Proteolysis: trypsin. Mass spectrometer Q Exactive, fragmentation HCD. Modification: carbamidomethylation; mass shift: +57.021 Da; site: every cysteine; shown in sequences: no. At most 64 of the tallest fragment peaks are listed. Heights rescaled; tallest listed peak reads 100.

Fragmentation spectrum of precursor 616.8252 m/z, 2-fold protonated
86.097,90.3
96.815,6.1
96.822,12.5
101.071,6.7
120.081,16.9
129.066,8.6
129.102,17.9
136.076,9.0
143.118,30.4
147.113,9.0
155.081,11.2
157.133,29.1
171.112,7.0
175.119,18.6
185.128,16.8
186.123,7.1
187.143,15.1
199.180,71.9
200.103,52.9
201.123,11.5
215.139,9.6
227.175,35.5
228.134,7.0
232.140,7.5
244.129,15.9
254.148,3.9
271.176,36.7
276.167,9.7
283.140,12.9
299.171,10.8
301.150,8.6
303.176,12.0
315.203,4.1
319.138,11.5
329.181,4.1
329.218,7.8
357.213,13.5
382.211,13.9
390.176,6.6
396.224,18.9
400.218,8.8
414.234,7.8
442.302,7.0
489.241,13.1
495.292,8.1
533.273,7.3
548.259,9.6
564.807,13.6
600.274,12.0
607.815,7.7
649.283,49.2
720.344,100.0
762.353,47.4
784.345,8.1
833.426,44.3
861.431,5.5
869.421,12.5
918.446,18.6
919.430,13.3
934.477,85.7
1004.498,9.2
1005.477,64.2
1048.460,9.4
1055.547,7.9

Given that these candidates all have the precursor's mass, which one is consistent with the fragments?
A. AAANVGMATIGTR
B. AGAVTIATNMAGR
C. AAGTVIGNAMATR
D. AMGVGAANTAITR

AGAVTIATNMAGR, labeled B.

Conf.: 0.99
Interpreted peaks: 86.097: imm L/I, 101.071: a2, 129.066: b2, 175.119: y1, 200.103: b3, 228.134: int GAV, 232.140: y2, 271.176: a4, 299.171: b4, 303.176: y3, 329.181: int GAVT, 382.211: b5-H2O, 400.218: b5, 495.292: b6-H2O, 548.259: y5, 607.815: parent-H2O(2+), 720.344: y7, 833.426: y8, 934.477: y9
Likely co-fragmented peptide: LLSGVICGEQR/2 at m/z 616.33, with 227.175: b2, 489.241: y4, 762.353: y6, 918.446: y8, 1005.477: y9